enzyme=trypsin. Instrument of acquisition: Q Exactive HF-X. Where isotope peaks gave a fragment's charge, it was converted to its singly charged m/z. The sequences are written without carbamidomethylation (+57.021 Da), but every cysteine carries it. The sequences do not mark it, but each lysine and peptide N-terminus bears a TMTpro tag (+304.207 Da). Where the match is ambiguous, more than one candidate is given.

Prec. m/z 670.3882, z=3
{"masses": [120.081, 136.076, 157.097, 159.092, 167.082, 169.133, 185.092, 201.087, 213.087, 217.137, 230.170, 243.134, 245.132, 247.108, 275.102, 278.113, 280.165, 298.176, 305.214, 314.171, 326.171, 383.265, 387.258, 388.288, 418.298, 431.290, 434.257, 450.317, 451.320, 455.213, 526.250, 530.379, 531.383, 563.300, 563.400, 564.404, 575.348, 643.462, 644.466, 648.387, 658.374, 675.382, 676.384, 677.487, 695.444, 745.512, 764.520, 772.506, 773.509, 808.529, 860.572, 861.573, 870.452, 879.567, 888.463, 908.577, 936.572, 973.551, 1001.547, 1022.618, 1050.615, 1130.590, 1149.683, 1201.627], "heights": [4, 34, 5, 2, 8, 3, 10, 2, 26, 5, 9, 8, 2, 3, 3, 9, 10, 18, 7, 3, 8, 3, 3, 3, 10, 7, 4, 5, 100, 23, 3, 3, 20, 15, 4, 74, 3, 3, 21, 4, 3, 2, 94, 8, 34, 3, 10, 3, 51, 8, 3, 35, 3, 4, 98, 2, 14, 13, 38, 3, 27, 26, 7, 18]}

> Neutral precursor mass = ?
2008.143 Da, where the mass equals 3 times (m/z − 1.00728).

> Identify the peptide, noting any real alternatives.
EELPDIEALMIK
How sure: 99%
Close rivals: n/a

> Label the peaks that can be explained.
451.320 = y1, 564.404 = y2, 695.444 = y3, 808.529 = y4, 879.567 = y5, 434.257 = b1, 563.300 = b2, 676.384 = b3, 888.463 = b5, 1001.547 = b6, 1130.590 = b7, 1201.627 = b8, 658.374 = b3-18, 870.452 = b5-18, 648.387 = a3, 973.551 = a6, 185.092 = internal PD-28, 201.087 = internal EA, 213.087 = internal PD, 217.137 = internal LM-28, 243.134 = internal EL, 245.132 = internal LM, 314.171 = internal IEA, 326.171 = internal LPD, 455.213 = internal ELPD, 526.250 = internal PDIEA, 305.214 = intact tag

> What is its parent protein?
Glyoxalase domain-containing protein 4 (GLOD4, A0A9F2WKH8), residues 209 to 220.